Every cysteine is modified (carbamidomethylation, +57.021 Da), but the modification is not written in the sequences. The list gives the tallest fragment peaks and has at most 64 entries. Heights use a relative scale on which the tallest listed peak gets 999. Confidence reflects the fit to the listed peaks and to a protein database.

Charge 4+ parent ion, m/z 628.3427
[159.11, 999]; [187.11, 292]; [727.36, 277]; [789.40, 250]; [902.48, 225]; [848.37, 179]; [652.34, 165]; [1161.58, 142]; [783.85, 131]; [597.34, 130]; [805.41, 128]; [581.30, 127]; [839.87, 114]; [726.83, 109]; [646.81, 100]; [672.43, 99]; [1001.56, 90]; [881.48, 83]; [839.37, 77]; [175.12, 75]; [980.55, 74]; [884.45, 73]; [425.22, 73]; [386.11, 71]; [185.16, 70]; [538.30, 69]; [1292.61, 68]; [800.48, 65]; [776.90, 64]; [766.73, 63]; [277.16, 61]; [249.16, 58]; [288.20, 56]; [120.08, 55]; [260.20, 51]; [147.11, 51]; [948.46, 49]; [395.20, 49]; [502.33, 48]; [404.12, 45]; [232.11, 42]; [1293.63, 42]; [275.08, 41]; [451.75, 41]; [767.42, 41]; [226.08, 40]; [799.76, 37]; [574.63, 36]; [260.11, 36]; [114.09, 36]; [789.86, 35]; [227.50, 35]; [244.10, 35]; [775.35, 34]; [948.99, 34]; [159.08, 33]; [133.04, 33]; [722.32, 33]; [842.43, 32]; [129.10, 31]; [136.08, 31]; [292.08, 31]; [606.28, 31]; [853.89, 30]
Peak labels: 147.11 y1 +K | 260.20 y2 +I | 502.33 y4 +LE | 672.43 y6 +GL | 800.48 y8 +GA | 766.73 y21+++ | 799.76 y22+++ +V | 727.36 b12++ | 776.90 b13++ +V | 805.41 b14++ +G | 884.45 b16++ +TG | 948.46 b18++ +AG | 129.10 y1-H2O | 185.16 a2
Possible peptides:
  IVSRPEELREEDVGTGAGLLEIK (very high)
Mass error: +1.2 ppm; Intensity explained: 19%; Bonds covered: 12 of 22; From protein: T-complex protein 1 subunit gamma (CCT3, Q3T0K2); Observed mass: 2509.342 Da; Stretches of unproven order: S3-D12, L20-E21
Probably co-isolated: SVENCMCVLHNLSYR/3 at m/z 627.95, with 175.12 y1 | 187.11 b2 | 425.22 y3 | 538.30 y4 | 652.34 y5 | 789.40 y6 | 902.48 y7 | 1001.56 y8 | 1161.58 y9

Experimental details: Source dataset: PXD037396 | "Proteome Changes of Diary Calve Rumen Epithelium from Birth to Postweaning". Sample source (organism): Bos taurus. Sample conditions: strain: Holstein; material: rumen epithelium. Enzyme: trypsin. Instrument used: Q Exactive HF. Fragmentation used: HCD.